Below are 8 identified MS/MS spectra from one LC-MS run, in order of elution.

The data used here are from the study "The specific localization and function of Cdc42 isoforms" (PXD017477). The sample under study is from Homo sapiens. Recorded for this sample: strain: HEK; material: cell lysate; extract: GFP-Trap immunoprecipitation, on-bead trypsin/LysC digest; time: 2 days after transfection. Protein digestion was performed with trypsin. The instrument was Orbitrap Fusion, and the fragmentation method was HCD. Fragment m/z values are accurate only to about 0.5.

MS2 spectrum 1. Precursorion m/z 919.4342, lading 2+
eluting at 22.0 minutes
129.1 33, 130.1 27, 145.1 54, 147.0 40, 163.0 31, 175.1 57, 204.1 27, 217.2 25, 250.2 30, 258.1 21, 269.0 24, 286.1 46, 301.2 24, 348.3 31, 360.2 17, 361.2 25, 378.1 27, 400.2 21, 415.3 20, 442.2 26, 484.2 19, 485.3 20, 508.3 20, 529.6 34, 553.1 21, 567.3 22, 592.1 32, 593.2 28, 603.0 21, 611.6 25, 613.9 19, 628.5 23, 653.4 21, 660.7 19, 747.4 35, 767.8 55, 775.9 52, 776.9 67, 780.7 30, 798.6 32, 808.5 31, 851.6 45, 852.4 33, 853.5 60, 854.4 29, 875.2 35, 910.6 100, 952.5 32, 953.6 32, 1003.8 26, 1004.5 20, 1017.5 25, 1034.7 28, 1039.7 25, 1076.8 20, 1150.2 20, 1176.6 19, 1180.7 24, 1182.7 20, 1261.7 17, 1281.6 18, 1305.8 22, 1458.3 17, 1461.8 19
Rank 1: EGSASTEVLRTEAEQCK
Assignment confidence: very likely
Alternatives: none found
Protein match: U5 small nuclear ribonucleoprotein 200 kDa helicase (SNRNP200, O75643); Protein positions: 754-770; Species: Homo sapiens
Matched peaks:
129.1 33 y1-H2O, 130.1 27 unassigned, 145.1 54 unassigned, 147.0 40 y1, 163.0 31 unassigned, 175.1 57 unassigned, 204.1 27 unassigned, 217.2 25 unassigned, 250.2 30 y2, 258.1 21 unassigned, 269.0 24 unassigned, 286.1 46 unassigned, 301.2 24 unassigned, 348.3 31 unassigned, 360.2 17 y3-H2O, 361.2 25 y3-NH3, 378.1 27 y3, 400.2 21 unassigned, 415.3 20 unassigned, 442.2 26 unassigned, 484.2 19 unassigned, 485.3 20 unassigned, 508.3 20 unassigned, 529.6 34 unassigned, 553.1 21 unassigned, 567.3 22 unassigned, 592.1 32 unassigned, 593.2 28 unassigned, 603.0 21 unassigned, 611.6 25 unassigned, 613.9 19 unassigned, 628.5 23 unassigned, 653.4 21 y11(2+), 660.7 19 unassigned, 747.4 35 y13(2+), 767.8 55 unassigned, 775.9 52 unassigned, 776.9 67 unassigned, 780.7 30 unassigned, 798.6 32 unassigned, 808.5 31 y7, 851.6 45 unassigned, 852.4 33 unassigned, 853.5 60 unassigned, 854.4 29 unassigned, 875.2 35 unassigned, 910.6 100 p-H2O(2+), 952.5 32 unassigned, 953.6 32 unassigned, 1003.8 26 unassigned, 1004.5 20 unassigned, 1017.5 25 unassigned, 1034.7 28 unassigned, 1039.7 25 unassigned, 1076.8 20 unassigned, 1150.2 20 unassigned, 1176.6 19 y10, 1180.7 24 unassigned, 1182.7 20 unassigned, 1261.7 17 unassigned, 1281.6 18 unassigned, 1305.8 22 y11, 1458.3 17 unassigned, 1461.8 19 unassigned

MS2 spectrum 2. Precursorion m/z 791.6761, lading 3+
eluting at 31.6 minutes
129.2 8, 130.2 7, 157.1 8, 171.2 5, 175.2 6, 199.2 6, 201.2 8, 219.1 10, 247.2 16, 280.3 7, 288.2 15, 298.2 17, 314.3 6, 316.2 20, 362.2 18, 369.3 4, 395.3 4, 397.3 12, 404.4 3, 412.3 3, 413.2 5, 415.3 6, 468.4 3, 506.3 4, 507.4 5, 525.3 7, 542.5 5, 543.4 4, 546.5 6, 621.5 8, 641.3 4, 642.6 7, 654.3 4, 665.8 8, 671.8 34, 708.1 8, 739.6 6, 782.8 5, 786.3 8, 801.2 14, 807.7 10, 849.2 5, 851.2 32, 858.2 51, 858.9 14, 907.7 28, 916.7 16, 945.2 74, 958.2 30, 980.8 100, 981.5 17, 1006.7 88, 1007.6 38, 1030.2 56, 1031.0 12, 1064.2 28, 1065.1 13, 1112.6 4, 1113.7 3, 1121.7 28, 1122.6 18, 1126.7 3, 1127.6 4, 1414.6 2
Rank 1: MDDPTVNWSNERYEECKEK
Assignment confidence: very likely
Alternatives: none found
Protein match: Eukaryotic peptide chain release factor GTP-binding subunit ERF3A (GSPT1, P15170); Protein positions: 222-240; Species: Homo sapiens
Matched peaks:
129.2 8 y1-H2O, 130.2 7 unassigned, 157.1 8 unassigned, 171.2 5 unassigned, 175.2 6 unassigned, 199.2 6 unassigned, 201.2 8 unassigned, 219.1 10 a2, 247.2 16 b2, 280.3 7 unassigned, 288.2 15 unassigned, 298.2 17 unassigned, 314.3 6 unassigned, 316.2 20 unassigned, 362.2 18 b3, 369.3 4 unassigned, 395.3 4 unassigned, 397.3 12 unassigned, 404.4 3 y3, 412.3 3 unassigned, 413.2 5 unassigned, 415.3 6 unassigned, 468.4 3 unassigned, 506.3 4 unassigned, 507.4 5 y4, 525.3 7 unassigned, 542.5 5 unassigned, 543.4 4 unassigned, 546.5 6 unassigned, 621.5 8 unassigned, 641.3 4 b6-H2O, 642.6 7 unassigned, 654.3 4 unassigned, 665.8 8 unassigned, 671.8 34 y16(3+), 708.1 8 y11(2+), 739.6 6 unassigned, 782.8 5 unassigned, 786.3 8 unassigned, 801.2 14 y12(2+), 807.7 10 unassigned, 849.2 5 unassigned, 851.2 32 unassigned, 858.2 51 y13(2+), 858.9 14 unassigned, 907.7 28 y14(2+), 916.7 16 unassigned, 945.2 74 unassigned, 958.2 30 y15(2+), 980.8 100 unassigned, 981.5 17 unassigned, 1006.7 88 y16(2+), 1007.6 38 unassigned, 1030.2 56 unassigned, 1031.0 12 unassigned, 1064.2 28 y17(2+), 1065.1 13 unassigned, 1112.6 4 y18-H2O(2+), 1113.7 3 unassigned, 1121.7 28 y18(2+), 1122.6 18 unassigned, 1126.7 3 unassigned, 1127.6 4 unassigned, 1414.6 2 y11

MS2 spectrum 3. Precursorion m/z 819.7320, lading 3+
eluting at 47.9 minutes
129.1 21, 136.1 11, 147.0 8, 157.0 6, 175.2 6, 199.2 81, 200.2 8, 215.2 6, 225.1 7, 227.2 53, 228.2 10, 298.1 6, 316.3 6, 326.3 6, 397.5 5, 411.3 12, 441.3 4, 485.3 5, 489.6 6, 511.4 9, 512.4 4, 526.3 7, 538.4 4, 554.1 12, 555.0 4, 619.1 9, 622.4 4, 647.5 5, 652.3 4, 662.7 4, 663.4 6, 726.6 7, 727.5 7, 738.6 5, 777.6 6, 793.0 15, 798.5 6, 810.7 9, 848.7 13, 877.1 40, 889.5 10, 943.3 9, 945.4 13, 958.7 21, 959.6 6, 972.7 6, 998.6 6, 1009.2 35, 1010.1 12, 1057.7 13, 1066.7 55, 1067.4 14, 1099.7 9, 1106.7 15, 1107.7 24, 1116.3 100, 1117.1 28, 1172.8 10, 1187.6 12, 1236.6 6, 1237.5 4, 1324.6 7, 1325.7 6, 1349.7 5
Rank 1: IIVDTYGGWGAHGGGAFSGKDYTK
Assignment confidence: near certain
Alternatives: none found
Modified residues: none; Calculated mass: 2456.1761 Da
Matched peaks:
129.1 21 y1-H2O, 136.1 11 immonium Y, 147.0 8 y1, 157.0 6 unassigned, 175.2 6 unassigned, 199.2 81 a2, 200.2 8 unassigned, 215.2 6 unassigned, 225.1 7 unassigned, 227.2 53 b2, 228.2 10 unassigned, 298.1 6 a3, 316.3 6 unassigned, 326.3 6 b3, 397.5 5 unassigned, 411.3 12 y3, 441.3 4 b4, 485.3 5 unassigned, 489.6 6 unassigned, 511.4 9 unassigned, 512.4 4 unassigned, 526.3 7 y4, 538.4 4 unassigned, 554.1 12 unassigned, 555.0 4 unassigned, 619.1 9 unassigned, 622.4 4 unassigned, 647.5 5 unassigned, 652.3 4 unassigned, 662.7 4 y13(2+), 663.4 6 unassigned, 726.6 7 unassigned, 727.5 7 unassigned, 738.6 5 unassigned, 777.6 6 unassigned, 793.0 15 unassigned, 798.5 6 y7, 810.7 9 unassigned, 848.7 13 y17(2+), 877.1 40 y18(2+), 889.5 10 unassigned, 943.3 9 unassigned, 945.4 13 y8, 958.7 21 y19(2+), 959.6 6 unassigned, 972.7 6 unassigned, 998.6 6 y9-H2O, 1009.2 35 y20(2+), 1010.1 12 unassigned, 1057.7 13 y21-H2O(2+), 1066.7 55 y21(2+), 1067.4 14 unassigned, 1099.7 9 unassigned, 1106.7 15 unassigned, 1107.7 24 unassigned, 1116.3 100 y22(2+), 1117.1 28 unassigned, 1172.8 10 y23(2+), 1187.6 12 y12, 1236.6 6 unassigned, 1237.5 4 unassigned, 1324.6 7 y13, 1325.7 6 y13 M+1, 1349.7 5 unassigned

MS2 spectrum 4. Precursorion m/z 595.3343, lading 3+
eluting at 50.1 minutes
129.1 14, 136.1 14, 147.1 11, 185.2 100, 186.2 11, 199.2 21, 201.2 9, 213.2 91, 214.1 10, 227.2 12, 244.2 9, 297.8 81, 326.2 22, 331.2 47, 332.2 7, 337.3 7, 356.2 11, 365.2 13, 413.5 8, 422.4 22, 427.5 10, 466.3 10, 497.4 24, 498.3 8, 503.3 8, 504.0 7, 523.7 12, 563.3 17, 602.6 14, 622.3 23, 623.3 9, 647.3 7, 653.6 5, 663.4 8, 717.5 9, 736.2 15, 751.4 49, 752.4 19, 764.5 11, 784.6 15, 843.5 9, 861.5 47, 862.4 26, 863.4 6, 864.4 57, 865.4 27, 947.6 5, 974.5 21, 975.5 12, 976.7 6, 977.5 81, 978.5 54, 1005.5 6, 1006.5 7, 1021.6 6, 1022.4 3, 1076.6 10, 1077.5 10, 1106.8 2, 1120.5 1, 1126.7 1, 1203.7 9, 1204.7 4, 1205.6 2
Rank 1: LCPPGIPTPGSGLPPPRK
Assignment confidence: very likely
Alternatives: none found
Protein match: Multifunctional protein CAD (CAD, P27708); Protein positions: 378-395; Species: Homo sapiens
Matched peaks:
129.1 14 y1-H2O, 136.1 14 unassigned, 147.1 11 y1, 185.2 100 unassigned, 186.2 11 unassigned, 199.2 21 unassigned, 201.2 9 unassigned, 213.2 91 unassigned, 214.1 10 unassigned, 227.2 12 unassigned, 244.2 9 unassigned, 297.8 81 y5(2+) or y9-H2O(3+), 326.2 22 unassigned, 331.2 47 unassigned, 332.2 7 unassigned, 337.3 7 unassigned, 356.2 11 unassigned, 365.2 13 unassigned, 413.5 8 unassigned, 422.4 22 unassigned, 427.5 10 unassigned, 466.3 10 unassigned, 497.4 24 y4, 498.3 8 y4 M+1, 503.3 8 y10(2+), 504.0 7 unassigned, 523.7 12 y16(3+), 563.3 17 b6-H2O, 602.6 14 y12(2+), 622.3 23 unassigned, 623.3 9 unassigned, 647.3 7 unassigned, 653.6 5 unassigned, 663.4 8 unassigned, 717.5 9 unassigned, 736.2 15 y15(2+), 751.4 49 a8, 752.4 19 unassigned, 764.5 11 y7, 784.6 15 y16(2+), 843.5 9 unassigned, 861.5 47 unassigned, 862.4 26 unassigned, 863.4 6 unassigned, 864.4 57 unassigned, 865.4 27 unassigned, 947.6 5 unassigned, 974.5 21 unassigned, 975.5 12 unassigned, 976.7 6 unassigned, 977.5 81 unassigned, 978.5 54 unassigned, 1005.5 6 y10, 1006.5 7 unassigned, 1021.6 6 unassigned, 1022.4 3 unassigned, 1076.6 10 unassigned, 1077.5 10 b12, 1106.8 2 y11, 1120.5 1 unassigned, 1126.7 1 unassigned, 1203.7 9 y12, 1204.7 4 y12 M+1, 1205.6 2 unassigned

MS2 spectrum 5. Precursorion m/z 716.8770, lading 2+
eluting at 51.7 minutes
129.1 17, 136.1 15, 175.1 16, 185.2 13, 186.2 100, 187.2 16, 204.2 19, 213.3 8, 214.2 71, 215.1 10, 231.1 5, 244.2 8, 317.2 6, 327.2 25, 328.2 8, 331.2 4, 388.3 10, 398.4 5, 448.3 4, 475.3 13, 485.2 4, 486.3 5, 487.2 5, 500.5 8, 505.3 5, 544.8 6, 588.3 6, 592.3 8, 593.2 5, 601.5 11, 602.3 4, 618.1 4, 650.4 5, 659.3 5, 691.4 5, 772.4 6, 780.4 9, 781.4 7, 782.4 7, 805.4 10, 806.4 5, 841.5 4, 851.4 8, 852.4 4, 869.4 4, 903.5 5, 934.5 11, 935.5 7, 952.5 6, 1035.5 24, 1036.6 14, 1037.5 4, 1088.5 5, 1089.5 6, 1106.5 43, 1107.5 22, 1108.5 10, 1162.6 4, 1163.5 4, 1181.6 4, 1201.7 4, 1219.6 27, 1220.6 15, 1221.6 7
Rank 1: NVIATENCISAIGK
Assignment confidence: very likely
Alternatives: none found
Protein match: Ran-binding protein 6 (RANBP6, O60518); Protein positions: 973-986; Species: Homo sapiens
Matched peaks:
129.1 17 y1-H2O, 136.1 15 unassigned, 175.1 16 unassigned, 185.2 13 unassigned, 186.2 100 a2, 187.2 16 unassigned, 204.2 19 y2, 213.3 8 unassigned, 214.2 71 b2, 215.1 10 unassigned, 231.1 5 unassigned, 244.2 8 unassigned, 317.2 6 y3, 327.2 25 b3, 328.2 8 unassigned, 331.2 4 unassigned, 388.3 10 y4, 398.4 5 b4, 448.3 4 unassigned, 475.3 13 y5, 485.2 4 unassigned, 486.3 5 unassigned, 487.2 5 unassigned, 500.5 8 unassigned, 505.3 5 unassigned, 544.8 6 unassigned, 588.3 6 y6, 592.3 8 unassigned, 593.2 5 unassigned, 601.5 11 y12-H2O(2+), 602.3 4 unassigned, 618.1 4 unassigned, 650.4 5 unassigned, 659.3 5 unassigned, 691.4 5 y7, 772.4 6 unassigned, 780.4 9 unassigned, 781.4 7 unassigned, 782.4 7 unassigned, 805.4 10 y8, 806.4 5 y8 M+1, 841.5 4 unassigned, 851.4 8 unassigned, 852.4 4 unassigned, 869.4 4 unassigned, 903.5 5 unassigned, 934.5 11 y9, 935.5 7 y9 M+1, 952.5 6 unassigned, 1035.5 24 y10, 1036.6 14 y10 M+1, 1037.5 4 unassigned, 1088.5 5 unassigned, 1089.5 6 y11-NH3, 1106.5 43 y11, 1107.5 22 y11 M+1, 1108.5 10 unassigned, 1162.6 4 unassigned, 1163.5 4 unassigned, 1181.6 4 unassigned, 1201.7 4 unassigned, 1219.6 27 y12, 1220.6 15 y12 M+1, 1221.6 7 unassigned

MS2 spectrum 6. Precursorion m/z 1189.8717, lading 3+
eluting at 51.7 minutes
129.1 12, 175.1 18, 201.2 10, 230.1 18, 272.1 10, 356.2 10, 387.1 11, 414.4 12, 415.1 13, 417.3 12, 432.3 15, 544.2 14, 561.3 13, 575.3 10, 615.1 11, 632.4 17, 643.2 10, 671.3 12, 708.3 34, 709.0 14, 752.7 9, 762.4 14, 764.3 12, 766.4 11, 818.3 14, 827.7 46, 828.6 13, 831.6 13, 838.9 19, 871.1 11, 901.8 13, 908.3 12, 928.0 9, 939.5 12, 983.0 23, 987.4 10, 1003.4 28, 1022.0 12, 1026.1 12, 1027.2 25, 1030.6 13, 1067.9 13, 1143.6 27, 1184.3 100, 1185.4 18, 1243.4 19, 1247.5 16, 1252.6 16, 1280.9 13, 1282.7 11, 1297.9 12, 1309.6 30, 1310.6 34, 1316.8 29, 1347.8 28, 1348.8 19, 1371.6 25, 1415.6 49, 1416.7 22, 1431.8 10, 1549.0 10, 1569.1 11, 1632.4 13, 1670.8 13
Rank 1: QTMAEVFEKEQSICAAEEQPAEDGQGETNKNR
Assignment confidence: very likely
Alternatives: none found
Protein match: Translocation protein SEC63 homolog (SEC63, Q9UGP8); Protein positions: 477-508; Species: Homo sapiens
Matched peaks:
129.1 12 unassigned, 175.1 18 y1, 201.2 10 unassigned, 230.1 18 b2, 272.1 10 y2-NH3, 356.2 10 unassigned, 387.1 11 unassigned, 414.4 12 unassigned, 415.1 13 b4-NH3, 417.3 12 y3, 432.3 15 b4, 544.2 14 b5-NH3, 561.3 13 b5, 575.3 10 unassigned, 615.1 11 unassigned, 632.4 17 y5, 643.2 10 b6-NH3, 671.3 12 unassigned, 708.3 34 y13(2+), 709.0 14 unassigned, 752.7 9 unassigned, 762.4 14 unassigned, 764.3 12 unassigned, 766.4 11 unassigned, 818.3 14 y7, 827.7 46 unassigned, 828.6 13 unassigned, 831.6 13 unassigned, 838.9 19 unassigned, 871.1 11 unassigned, 901.8 13 y16(2+), 908.3 12 unassigned, 928.0 9 y17-H2O(2+), 939.5 12 b17-H2O(2+), 983.0 23 unassigned, 987.4 10 unassigned, 1003.4 28 y9, 1022.0 12 unassigned, 1026.1 12 unassigned, 1027.2 25 unassigned, 1030.6 13 unassigned, 1067.9 13 b19-H2O(2+), 1143.6 27 unassigned, 1184.3 100 unassigned, 1185.4 18 unassigned, 1243.4 19 unassigned, 1247.5 16 y11, 1252.6 16 y23(2+), 1280.9 13 unassigned, 1282.7 11 unassigned, 1297.9 12 unassigned, 1309.6 30 unassigned, 1310.6 34 unassigned, 1316.8 29 y24(2+), 1347.8 28 unassigned, 1348.8 19 unassigned, 1371.6 25 unassigned, 1415.6 49 y13, 1416.7 22 y13 M+1, 1431.8 10 unassigned, 1549.0 10 unassigned, 1569.1 11 y28(2+), 1632.4 13 unassigned, 1670.8 13 unassigned

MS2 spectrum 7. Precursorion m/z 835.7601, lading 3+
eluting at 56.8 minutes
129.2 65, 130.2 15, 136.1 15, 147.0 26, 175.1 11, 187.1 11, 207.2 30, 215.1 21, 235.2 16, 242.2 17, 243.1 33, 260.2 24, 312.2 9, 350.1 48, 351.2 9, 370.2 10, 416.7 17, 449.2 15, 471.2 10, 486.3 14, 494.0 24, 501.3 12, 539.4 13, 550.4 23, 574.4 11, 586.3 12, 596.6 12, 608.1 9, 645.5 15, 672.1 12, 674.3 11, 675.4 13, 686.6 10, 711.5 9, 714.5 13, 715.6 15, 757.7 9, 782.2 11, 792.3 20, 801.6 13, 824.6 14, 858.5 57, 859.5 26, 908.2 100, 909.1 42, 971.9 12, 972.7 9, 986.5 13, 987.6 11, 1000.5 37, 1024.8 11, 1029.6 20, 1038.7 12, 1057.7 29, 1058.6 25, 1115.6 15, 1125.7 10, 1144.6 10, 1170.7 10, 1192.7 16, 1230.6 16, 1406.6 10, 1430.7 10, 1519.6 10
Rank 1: SFDVNKPGCEVDDLKGGVAGGSILK
Assignment confidence: very likely
Alternatives: none found
Matched peaks:
129.2 65 y1-H2O, 130.2 15 unassigned, 136.1 15 unassigned, 147.0 26 y1, 175.1 11 unassigned, 187.1 11 unassigned, 207.2 30 a2, 215.1 21 unassigned, 235.2 16 b2, 242.2 17 y2-H2O, 243.1 33 unassigned, 260.2 24 y2, 312.2 9 unassigned, 350.1 48 b3, 351.2 9 b3 M+1, 370.2 10 unassigned, 416.7 17 unassigned, 449.2 15 b4, 471.2 10 unassigned, 486.3 14 unassigned, 494.0 24 y11(2+), 501.3 12 unassigned, 539.4 13 b10(2+), 550.4 23 y12(2+), 574.4 11 y6, 586.3 12 unassigned, 596.6 12 unassigned, 608.1 9 y13(2+), 645.5 15 y7, 672.1 12 unassigned, 674.3 11 b6-NH3, 675.4 13 unassigned, 686.6 10 y21(3+), 711.5 9 unassigned, 714.5 13 unassigned, 715.6 15 unassigned, 757.7 9 unassigned, 782.2 11 unassigned, 792.3 20 unassigned, 801.6 13 y9, 824.6 14 b15(2+), 858.5 57 y10, 859.5 26 unassigned, 908.2 100 y19(2+), 909.1 42 unassigned, 971.9 12 y20(2+), 972.7 9 unassigned, 986.5 13 y11, 987.6 11 unassigned, 1000.5 37 unassigned, 1024.8 11 unassigned, 1029.6 20 unassigned, 1038.7 12 unassigned, 1057.7 29 unassigned, 1058.6 25 unassigned, 1115.6 15 unassigned, 1125.7 10 unassigned, 1144.6 10 unassigned, 1170.7 10 unassigned, 1192.7 16 unassigned, 1230.6 16 unassigned, 1406.6 10 b13, 1430.7 10 unassigned, 1519.6 10 b14

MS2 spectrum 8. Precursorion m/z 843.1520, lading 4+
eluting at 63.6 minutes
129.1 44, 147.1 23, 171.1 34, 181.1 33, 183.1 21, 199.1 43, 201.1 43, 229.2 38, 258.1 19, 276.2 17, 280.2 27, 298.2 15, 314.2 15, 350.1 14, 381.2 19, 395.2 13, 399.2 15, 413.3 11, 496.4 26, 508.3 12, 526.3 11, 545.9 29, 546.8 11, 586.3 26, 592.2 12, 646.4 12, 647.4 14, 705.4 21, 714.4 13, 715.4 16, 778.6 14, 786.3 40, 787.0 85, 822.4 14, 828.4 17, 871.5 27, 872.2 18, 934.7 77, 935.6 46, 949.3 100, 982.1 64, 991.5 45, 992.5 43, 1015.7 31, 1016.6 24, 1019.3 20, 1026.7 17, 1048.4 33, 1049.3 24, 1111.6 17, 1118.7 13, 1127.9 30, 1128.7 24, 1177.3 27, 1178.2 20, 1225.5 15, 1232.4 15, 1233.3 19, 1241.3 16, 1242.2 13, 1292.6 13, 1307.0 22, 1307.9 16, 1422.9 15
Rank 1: IDPTVTMMQVEEKPDVTYSDVGGCKEQIEK
Assignment confidence: very likely
Alternatives: none found
Protein match: 26S proteasome regulatory subunit 7 (PSMC2, P35998); Protein positions: 157-186; Species: Homo sapiens
Matched peaks:
129.1 44 y1-H2O, 147.1 23 y1, 171.1 34 unassigned, 181.1 33 unassigned, 183.1 21 unassigned, 199.1 43 unassigned, 201.1 43 a2, 229.2 38 b2, 258.1 19 y2-H2O, 276.2 17 y2, 280.2 27 unassigned, 298.2 15 a3, 314.2 15 unassigned, 350.1 14 unassigned, 381.2 19 unassigned, 395.2 13 unassigned, 399.2 15 a4, 413.3 11 unassigned, 496.4 26 y9(2+), 508.3 12 b5-H2O, 526.3 11 b5, 545.9 29 y10(2+), 546.8 11 unassigned, 586.3 26 unassigned, 592.2 12 unassigned, 646.4 12 y5, 647.4 14 unassigned, 705.4 21 unassigned, 714.4 13 unassigned, 715.4 16 unassigned, 778.6 14 unassigned, 786.3 40 unassigned, 787.0 85 unassigned, 822.4 14 unassigned, 828.4 17 y15(2+), 871.5 27 b8-H2O or y23(3+), 872.2 18 unassigned, 934.7 77 y17(2+) or y8, 935.6 46 unassigned, 949.3 100 unassigned, 982.1 64 y26(3+), 991.5 45 y9, 992.5 43 unassigned, 1015.7 31 y27(3+), 1016.6 24 unassigned, 1019.3 20 unassigned, 1026.7 17 unassigned, 1048.4 33 unassigned, 1049.3 24 unassigned, 1111.6 17 unassigned, 1118.7 13 y20-H2O(2+), 1127.9 30 y20(2+), 1128.7 24 unassigned, 1177.3 27 y21(2+), 1178.2 20 unassigned, 1225.5 15 unassigned, 1232.4 15 unassigned, 1233.3 19 unassigned, 1241.3 16 y22(2+), 1242.2 13 unassigned, 1292.6 13 y12, 1307.0 22 y23(2+), 1307.9 16 unassigned, 1422.9 15 y25(2+)